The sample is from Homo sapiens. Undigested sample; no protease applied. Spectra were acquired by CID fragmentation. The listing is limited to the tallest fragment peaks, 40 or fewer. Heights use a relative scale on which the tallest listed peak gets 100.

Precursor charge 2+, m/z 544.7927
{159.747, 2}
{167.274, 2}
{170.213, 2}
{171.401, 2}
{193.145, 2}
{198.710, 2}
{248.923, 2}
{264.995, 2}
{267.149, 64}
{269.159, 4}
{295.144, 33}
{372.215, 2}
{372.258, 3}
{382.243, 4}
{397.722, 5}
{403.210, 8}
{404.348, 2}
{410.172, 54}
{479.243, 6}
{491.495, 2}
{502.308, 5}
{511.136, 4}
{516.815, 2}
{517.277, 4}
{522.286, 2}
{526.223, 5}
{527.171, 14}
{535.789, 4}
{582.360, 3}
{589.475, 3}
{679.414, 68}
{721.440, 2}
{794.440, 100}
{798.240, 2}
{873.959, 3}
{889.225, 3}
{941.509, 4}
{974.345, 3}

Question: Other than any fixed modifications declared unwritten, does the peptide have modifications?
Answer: No modification to report.

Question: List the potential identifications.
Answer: FFDPSLLHL (0.99)

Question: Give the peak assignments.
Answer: a2 = 267.149; y2 = 269.159; b2 = 295.144; y3 = 382.243; y7^2 = 397.722; b3 = 410.172; b8^2 = 479.243; precursor-H2O^2 = 535.789; y5 = 582.360; y6 = 679.414; y7 = 794.440; y8 = 941.509